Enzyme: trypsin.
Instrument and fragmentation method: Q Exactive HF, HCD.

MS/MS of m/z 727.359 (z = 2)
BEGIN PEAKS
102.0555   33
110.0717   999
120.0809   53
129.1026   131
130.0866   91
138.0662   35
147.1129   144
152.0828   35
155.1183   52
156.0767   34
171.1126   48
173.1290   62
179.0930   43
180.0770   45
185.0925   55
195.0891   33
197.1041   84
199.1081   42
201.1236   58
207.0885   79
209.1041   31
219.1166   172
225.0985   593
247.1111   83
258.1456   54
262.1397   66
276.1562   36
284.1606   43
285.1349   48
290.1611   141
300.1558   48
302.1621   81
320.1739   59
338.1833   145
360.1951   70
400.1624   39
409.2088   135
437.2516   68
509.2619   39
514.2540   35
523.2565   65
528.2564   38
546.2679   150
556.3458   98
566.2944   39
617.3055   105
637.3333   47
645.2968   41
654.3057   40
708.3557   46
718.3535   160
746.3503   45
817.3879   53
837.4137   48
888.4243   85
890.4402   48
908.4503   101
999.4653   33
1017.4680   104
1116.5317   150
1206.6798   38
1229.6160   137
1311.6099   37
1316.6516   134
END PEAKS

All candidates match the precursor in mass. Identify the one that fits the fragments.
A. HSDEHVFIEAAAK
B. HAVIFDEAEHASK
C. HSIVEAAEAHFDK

Option C, HSIVEAAEAHFDK. Matched fragment ions of the b and y series: 5 for A, 4 for B and 21 for C.

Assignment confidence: 0.99
Ion assignments: 147.1129 [y(1)], 262.1397 [y(2)], 409.2088 [y(3)], 546.2679 [y(4)], 617.3055 [y(5)], 746.3503 [y(6)], 817.3879 [y(7)], 888.4243 [y(8)], 1017.4680 [y(9)], 1116.5317 [y(10)], 1229.6160 [y(11)], 1316.6516 [y(12)], 225.0985 [b(2)], 338.1833 [b(3)], 437.2516 [b(4)], 566.2944 [b(5)], 637.3333 [b(6)], 837.4137 [b(8)], 908.4503 [b(9)], 523.2565 [b(10)(2+)], 654.3057 [b(12)(2+)], 129.1026 [y(1)-18], 130.0866 [y(1)-17], 528.2564 [y(4)-18], 999.4653 [y(9)-18], 207.0885 [b(2)-18], 320.1739 [b(3)-18], 890.4402 [b(9)-18], 514.2540 [b(10)-18(2+)], 645.2968 [b(12)-18(2+)], 197.1041 [a(2)], 718.3535 [precursor-18(2+)], 173.1290 [internal SI-28], 201.1236 [internal SI], 209.1041 [internal AH], 285.1349 [internal HF], 300.1558 [internal VEA], 400.1624 [internal HFD], 102.0555 [immonium E], 110.0717 [immonium H], 120.0809 [immonium F]